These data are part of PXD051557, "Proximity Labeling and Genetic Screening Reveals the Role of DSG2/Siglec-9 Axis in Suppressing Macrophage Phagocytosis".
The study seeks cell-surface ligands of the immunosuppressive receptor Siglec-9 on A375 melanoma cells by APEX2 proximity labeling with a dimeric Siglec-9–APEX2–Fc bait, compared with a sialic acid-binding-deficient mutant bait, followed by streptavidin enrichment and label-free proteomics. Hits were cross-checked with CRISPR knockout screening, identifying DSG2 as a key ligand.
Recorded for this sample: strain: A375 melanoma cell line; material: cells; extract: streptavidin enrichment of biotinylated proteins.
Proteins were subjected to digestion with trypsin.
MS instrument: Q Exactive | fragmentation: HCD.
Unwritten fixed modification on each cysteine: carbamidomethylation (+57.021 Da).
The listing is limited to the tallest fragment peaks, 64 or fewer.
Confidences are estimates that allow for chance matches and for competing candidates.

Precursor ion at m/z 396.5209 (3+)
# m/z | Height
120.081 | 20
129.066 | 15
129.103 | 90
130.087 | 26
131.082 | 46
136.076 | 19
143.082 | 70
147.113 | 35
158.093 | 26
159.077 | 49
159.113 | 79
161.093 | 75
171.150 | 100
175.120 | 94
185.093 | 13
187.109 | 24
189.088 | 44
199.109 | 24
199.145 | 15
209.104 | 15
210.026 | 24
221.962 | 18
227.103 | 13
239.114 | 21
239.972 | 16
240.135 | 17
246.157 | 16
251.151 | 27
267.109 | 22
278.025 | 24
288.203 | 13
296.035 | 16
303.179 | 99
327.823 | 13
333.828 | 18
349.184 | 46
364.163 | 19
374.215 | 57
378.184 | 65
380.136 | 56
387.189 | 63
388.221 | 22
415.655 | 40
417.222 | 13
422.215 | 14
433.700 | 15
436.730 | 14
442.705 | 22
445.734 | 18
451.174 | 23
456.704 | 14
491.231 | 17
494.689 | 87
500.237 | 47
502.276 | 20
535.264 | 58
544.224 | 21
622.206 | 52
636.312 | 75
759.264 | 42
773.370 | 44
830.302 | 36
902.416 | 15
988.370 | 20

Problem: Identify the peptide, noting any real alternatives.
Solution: STPEHTWSSR [99%]

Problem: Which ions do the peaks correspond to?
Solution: 175.120 (y1 +R) | 349.184 (y3 +SS) | 535.264 (y4 +W) | 636.312 (y5 +T) | 773.370 (y6 +H) | 387.189 (y6++) | 902.416 (y7 +E) | 500.237 (y8++ +P) | 333.828 (y8+++) | 189.088 (b2 +ST) | 158.093 (y1-NH3) | 378.184 (y6-H2O++) | 442.705 (y7-H2O++) | 491.231 (y8-H2O++) | 161.093 (a2) | 364.163 (internal PEH)